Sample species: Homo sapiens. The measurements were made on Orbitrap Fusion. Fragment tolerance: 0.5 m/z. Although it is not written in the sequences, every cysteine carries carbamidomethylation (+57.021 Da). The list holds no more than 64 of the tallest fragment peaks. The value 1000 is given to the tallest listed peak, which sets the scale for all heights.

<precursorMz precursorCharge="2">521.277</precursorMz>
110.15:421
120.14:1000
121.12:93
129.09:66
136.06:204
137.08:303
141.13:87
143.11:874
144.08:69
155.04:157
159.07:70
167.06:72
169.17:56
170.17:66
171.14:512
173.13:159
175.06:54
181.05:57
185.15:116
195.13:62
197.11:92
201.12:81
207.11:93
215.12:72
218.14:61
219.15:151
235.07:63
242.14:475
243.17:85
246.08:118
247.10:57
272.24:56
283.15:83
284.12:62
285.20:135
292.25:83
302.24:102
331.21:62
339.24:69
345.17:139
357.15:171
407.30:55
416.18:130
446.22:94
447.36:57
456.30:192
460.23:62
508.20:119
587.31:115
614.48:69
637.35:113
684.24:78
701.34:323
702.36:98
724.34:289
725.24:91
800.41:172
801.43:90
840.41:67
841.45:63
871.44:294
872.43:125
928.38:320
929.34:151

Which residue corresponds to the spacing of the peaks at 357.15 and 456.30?
Subtraction gives 99.15, which matches the residue mass of valine (V) (99.07).

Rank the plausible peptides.
GLAVNMVDSK[+8.0142]
Assignment confidence: 0.99

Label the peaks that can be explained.
155.04 = y1; 357.15 = y3; 456.30 = y4; 587.31 = y5; 701.34 = y6; 871.44 = y8; 171.14 = b2; 137.08 = y1-H2O; 339.24 = y3-H2O; 684.24 = y6-NH3; 143.11 = a2; 242.14 = y2 or b3; 800.41 = y7 or b8; 702.36 = y6+i; 872.43 = y8+i

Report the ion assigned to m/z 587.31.
It is y5 at m/z 587.31: the last 5 residues (MVDSK), charge 1+.

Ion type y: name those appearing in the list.
y1, y3, y4, y5, y6 and y8.

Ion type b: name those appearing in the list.
b2.

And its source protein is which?
ATP-dependent RNA helicase DDX19A (DDX19A, Q9NUU7), residues 436 to 445 (shared; other genes: 1).